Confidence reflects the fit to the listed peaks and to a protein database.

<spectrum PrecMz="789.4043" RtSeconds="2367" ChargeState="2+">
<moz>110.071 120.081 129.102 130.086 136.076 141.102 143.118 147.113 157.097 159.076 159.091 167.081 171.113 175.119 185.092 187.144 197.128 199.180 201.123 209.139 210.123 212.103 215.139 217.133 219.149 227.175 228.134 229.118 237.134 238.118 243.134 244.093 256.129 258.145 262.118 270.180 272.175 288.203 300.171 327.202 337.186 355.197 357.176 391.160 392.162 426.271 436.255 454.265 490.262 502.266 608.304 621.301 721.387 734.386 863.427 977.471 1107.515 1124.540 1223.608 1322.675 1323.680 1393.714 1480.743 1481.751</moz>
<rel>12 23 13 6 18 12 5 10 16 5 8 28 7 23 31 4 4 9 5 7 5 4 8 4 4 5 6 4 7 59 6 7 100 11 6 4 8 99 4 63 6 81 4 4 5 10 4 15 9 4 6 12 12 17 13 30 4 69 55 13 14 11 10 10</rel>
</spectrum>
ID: PSAVVFNELMSDIR (0.99)
Modifications: none | Formula: C69H112N18O22S | Monoisotopic mass: 1576.7919 Da | Bond coverage: 12 of 13 | Protein: Methyl-accepting chemotaxis sensory transducer (Cthe_3156, A3DK72) | Protein positions: 93-106
Peaks accounted for:
- imm(F), 120.08
- int(AV-CO), 143.12
- a2, 157.10
- int(SA), 159.08
- b2-H2O, 167.08
- int(AV), 171.11
- y1, 175.12
- b2, 185.09
- int(DI-CO), 201.12
- int(EL-CO), 215.14
- a3, 228.13
- int(DI), 229.12
- b3-H2O, 238.12
- int(EL), 243.13
- int(NE), 244.09
- b3, 256.13
- int(SAV), 258.15
- int(FN), 262.12
- int(AVV), 270.18
- y2, 288.20
- a4, 327.20
- b4-H2O, 337.19
- b4, 355.20
- int(NEL), 357.18
- int(FNE), 391.16
- a5, 426.27
- b5-H2O, 436.26
- b5, 454.27
- y4, 490.26
- y5, 621.30
- y6, 734.39
- y7, 863.43
- y8, 977.47
- y9-NH3, 1107.52
- y9, 1124.54
- y10, 1223.61
- y11, 1322.68
- y11 13C, 1323.68
- y12, 1393.71
- y13, 1480.74
- y13 13C, 1481.75

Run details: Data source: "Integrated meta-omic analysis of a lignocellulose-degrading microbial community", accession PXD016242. Recorded for this sample: organism: SEM1b microbial consortium (Ruminiclostridium thermocellum, Coprothermobacter proteolyticus, Methanothermobacter thermautotrophicus and others); material: cells from culture; medium: spruce cellulose medium; time: 18 h. Protein cleavage by trypsin. Acquisition details: instrument Q Exactive, fragmentation HCD.